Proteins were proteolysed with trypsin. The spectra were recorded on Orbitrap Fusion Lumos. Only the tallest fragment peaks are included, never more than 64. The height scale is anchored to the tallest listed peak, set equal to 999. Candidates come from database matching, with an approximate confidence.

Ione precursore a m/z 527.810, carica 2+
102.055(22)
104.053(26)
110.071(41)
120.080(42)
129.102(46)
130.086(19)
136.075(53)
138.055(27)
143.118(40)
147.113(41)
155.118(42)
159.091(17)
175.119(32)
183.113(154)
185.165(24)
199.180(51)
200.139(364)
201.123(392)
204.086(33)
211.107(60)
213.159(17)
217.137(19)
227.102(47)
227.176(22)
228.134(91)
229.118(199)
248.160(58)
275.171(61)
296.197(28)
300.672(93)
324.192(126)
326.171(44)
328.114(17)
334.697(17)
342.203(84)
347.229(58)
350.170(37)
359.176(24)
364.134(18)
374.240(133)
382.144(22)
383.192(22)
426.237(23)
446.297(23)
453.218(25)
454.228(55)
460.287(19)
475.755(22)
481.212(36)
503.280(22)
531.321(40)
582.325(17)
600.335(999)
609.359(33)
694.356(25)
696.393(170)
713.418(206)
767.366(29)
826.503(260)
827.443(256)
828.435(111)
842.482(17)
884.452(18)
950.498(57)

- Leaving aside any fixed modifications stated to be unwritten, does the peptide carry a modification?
  Nope.

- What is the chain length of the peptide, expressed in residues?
  10 residues in total.

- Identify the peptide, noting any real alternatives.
  - EVLLPEVGAK - near certain

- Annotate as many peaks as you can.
  a1	102.055
y1-18	129.102
y1-17	130.086
y1	147.113
internal-VL-28	185.165
internal-LL-28	199.180
y2-18	200.139
a2	201.123
b2-18	211.107
internal-VL	213.159
internal-PE	227.102
internal-LL	227.176
internal-VGA	228.134
b2	229.118
y3	275.171
y6^2	300.672
b3-18	324.192
internal-PEV	326.171
b3	342.203
y4	374.240
internal-PEVG	383.192
internal-PEVGA	454.228
y5	503.280
y6-18	582.325
y6	600.335
y7-17	696.393
y7	713.418
y8	826.503

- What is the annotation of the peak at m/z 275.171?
  The peak at m/z 275.171 is y3: the last 3 residues (GAK), charge 1+.

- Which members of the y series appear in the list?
  y1, y3, y4, y5, y6, y7 and y8.